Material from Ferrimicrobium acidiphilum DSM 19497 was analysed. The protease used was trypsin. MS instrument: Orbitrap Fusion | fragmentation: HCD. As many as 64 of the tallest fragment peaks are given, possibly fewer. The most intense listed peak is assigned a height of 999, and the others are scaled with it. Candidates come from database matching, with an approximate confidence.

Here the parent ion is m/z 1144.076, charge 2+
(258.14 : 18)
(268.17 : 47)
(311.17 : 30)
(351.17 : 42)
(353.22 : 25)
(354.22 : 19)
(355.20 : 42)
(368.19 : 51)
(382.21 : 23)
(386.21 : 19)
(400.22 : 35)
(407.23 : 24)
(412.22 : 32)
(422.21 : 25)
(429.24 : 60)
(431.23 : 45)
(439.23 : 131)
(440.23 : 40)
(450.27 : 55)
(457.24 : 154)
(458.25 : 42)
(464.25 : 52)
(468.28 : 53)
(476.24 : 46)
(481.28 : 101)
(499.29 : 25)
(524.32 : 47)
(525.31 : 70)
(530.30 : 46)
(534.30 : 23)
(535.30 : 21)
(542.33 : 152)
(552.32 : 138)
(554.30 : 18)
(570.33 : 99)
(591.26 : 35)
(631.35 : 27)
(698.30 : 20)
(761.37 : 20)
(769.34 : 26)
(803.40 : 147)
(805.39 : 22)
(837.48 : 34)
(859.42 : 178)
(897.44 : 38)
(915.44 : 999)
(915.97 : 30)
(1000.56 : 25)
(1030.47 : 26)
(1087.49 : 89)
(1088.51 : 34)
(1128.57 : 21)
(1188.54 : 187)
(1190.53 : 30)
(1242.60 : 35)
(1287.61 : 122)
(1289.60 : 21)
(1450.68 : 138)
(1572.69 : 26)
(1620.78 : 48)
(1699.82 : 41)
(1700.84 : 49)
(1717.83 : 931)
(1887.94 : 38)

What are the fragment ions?
258.14 internal-SLG; 268.17 internal-GIP; 382.21 b(5)-H2O+; 400.22 b(5)+; 429.24 a(6)+; 431.23 internal-PGLY; 439.23 b(6)-H2O+; 457.24 b(6)+; 476.24 y(4)+; 530.30 internal-PGLYV; 542.33 a(7)+; 552.32 b(7)-H2O+; 570.33 b(7)+; 591.26 y(5)+; 631.35 internal-PGLYVT; 761.37 y(7)+; 837.48 b(10)+; 859.42 y(17)++; 897.44 y(9)-H2O+; 915.44 y(9)+; 915.97 y(18)++; 1030.47 y(10)+; 1087.49 y(11)+; 1188.54 y(12)+; 1287.61 y(13)+; 1450.68 y(14)+; 1620.78 y(16)+; 1699.82 y(17)-H2O+; 1717.83 y(17)+; 1887.94 y(19)+

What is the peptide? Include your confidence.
{"AGASLGIPGLYVTGDPGGIDEEAK": 0.99}